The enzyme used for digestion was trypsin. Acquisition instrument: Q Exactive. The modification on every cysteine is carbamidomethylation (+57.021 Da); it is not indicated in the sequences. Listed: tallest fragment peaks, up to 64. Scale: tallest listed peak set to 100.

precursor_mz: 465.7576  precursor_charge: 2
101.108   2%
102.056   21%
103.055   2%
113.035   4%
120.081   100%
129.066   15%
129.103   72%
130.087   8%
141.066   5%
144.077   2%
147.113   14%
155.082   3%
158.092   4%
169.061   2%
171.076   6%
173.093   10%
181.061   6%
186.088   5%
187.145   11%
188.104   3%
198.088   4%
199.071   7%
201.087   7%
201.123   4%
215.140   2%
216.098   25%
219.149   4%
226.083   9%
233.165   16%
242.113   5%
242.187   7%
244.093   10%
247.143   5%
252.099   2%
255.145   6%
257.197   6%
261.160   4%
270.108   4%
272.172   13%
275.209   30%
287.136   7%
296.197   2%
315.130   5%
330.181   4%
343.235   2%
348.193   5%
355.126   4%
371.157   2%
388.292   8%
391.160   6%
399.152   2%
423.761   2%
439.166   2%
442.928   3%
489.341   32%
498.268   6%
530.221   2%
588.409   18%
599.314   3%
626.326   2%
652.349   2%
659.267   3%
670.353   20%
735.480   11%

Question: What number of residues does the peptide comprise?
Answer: The peptide is 8 residues long.

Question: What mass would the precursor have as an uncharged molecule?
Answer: 929.501 Da, found by subtracting 1.00728 from the m/z and multiplying the difference by 2.

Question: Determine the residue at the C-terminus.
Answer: Arginine, i.e. R.

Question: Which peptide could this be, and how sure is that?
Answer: FIATPEPR (prob. 95%)

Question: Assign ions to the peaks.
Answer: imm E = 102.056; imm F = 120.081; y1-NH3 = 158.092; a2 = 233.165; y2-NH3 = 255.145; b2 = 261.160; y2 = 272.172; y4 = 498.268; y5 = 599.314; y6-H2O = 652.349; y6 = 670.353
Apparently also in the isolation window: TNAENEFVTIKK [z=3] - y1 = 147.113; b2 = 216.098; y2 = 275.209; b3 = 287.136; y3 = 388.292; y4 = 489.341; b5 = 530.221; y5 = 588.409; b6 = 659.267; y6 = 735.480